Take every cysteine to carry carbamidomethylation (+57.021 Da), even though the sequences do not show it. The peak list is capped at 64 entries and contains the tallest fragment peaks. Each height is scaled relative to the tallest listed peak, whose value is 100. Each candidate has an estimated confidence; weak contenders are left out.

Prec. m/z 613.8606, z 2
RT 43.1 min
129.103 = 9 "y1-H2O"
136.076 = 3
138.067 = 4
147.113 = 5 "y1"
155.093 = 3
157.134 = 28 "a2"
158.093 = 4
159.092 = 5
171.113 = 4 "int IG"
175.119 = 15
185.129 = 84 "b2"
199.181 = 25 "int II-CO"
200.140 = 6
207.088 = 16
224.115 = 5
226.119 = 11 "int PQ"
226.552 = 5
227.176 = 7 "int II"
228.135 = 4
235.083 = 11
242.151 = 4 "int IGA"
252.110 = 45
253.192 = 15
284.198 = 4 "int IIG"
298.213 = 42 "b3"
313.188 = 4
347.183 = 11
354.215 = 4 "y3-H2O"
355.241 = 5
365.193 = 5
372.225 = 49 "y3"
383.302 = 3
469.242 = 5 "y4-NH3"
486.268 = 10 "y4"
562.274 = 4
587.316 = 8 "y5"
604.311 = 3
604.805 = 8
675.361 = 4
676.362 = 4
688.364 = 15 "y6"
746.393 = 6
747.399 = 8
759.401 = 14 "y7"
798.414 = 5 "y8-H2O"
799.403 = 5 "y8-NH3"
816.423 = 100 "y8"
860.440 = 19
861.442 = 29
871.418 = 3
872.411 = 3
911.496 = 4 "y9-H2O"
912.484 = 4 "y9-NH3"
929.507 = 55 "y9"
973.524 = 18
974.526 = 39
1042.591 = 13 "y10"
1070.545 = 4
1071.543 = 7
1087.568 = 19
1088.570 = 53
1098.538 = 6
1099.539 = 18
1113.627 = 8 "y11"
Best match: IAIIGATTNPQK
Posterior probability: 99%
Theoretical neutral mass: 1225.7030 Da
Explained intensity: 55%
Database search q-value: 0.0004
From protein: CoA-binding protein (Ferpe_0933, H9UC01)

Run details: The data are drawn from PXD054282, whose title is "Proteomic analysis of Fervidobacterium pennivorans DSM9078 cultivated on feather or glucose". This one is from Fervidobacterium pennivorans DSM 9078. Conditions of this sample: strain: DSM 9078; genome: CP003260. Enzyme: trypsin. Analysis was carried out on Orbitrap Exploris 480.